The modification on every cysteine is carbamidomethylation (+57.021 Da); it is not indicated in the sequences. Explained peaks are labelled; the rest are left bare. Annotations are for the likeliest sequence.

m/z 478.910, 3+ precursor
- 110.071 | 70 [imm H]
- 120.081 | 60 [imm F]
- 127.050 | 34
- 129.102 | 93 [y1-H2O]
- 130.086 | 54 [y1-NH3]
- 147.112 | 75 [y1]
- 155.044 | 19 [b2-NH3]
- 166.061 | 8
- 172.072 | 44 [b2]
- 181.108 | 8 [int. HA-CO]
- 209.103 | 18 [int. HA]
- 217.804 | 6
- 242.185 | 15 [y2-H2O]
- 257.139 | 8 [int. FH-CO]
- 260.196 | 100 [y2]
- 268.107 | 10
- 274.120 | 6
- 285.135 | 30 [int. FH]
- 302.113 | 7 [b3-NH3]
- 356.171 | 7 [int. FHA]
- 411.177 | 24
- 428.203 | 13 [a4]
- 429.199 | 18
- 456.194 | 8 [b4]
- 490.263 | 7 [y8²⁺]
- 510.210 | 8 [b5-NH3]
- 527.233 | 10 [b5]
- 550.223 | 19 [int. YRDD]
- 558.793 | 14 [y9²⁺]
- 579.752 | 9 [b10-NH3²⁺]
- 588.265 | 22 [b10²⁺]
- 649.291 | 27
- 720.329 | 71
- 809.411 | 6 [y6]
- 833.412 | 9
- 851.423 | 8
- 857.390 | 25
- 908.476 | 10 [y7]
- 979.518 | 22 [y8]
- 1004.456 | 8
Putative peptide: GNFHAVYRDDLK [0.99]
Modifications: none
Molecular formula: C64H95N19O19
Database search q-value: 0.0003
Protein's organism: Homo sapiens
Observed mass: 1433.708 Da

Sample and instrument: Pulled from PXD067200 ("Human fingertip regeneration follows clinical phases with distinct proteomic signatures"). Biological source: Homo sapiens. Experimental condition: material: wound fluid; clinical group: fingertip amputation wound; treatment: silicone finger cap. For digestion, trypsin was used. Analysis was carried out on Q Exactive HF.